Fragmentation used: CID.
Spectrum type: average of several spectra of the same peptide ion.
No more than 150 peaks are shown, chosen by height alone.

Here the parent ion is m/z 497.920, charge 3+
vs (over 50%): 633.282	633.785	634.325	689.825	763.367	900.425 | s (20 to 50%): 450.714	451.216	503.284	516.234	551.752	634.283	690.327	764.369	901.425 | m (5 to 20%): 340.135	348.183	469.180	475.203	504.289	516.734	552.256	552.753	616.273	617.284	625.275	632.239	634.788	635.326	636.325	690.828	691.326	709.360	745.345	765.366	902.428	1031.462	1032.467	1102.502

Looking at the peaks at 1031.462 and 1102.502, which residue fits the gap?
Between the peaks lies a gap of 71.040, matching alanine (A), for which the residue mass is 71.037.

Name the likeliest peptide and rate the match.
ILYAMHEMGLASR (99%)

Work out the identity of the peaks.
340.135 AMH internal
348.183 LYA internal
450.714 y(8)^2
451.216 y(8)^2 M+1
469.180 AMHE internal
503.284 y(5)
504.289 y(5) M+1
516.234 y(9)^2
516.734 y(9)^2 M+1
551.752 y(10)^2
552.256 y(10)^2 M+1
552.753 y(10)^2 M+2
633.282 y(11)^2
633.785 y(11)^2 M+1
634.283 y(11)^2 M+2
634.325 y(6)
634.788 y(11)^2 M+3
635.326 y(6) M+1
636.325 y(6) M+2
689.825 y(12)^2
690.327 y(12)^2 M+1
690.828 y(12)^2 M+2
691.326 y(12)^2 M+3
763.367 y(7)
764.369 y(7) M+1
765.366 y(7) M+2
900.425 y(8)
901.425 y(8) M+1
902.428 y(8) M+2
1031.462 y(9)
1032.467 y(9) M+1
1102.502 y(10)

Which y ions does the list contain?
y5, y6, y7, y8, y9, y10, y11 and y12.

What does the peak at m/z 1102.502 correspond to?
The peak at m/z 1102.502 is assigned to y(10), which represents the last 10 residues (AMHEMGLASR), charge 1+.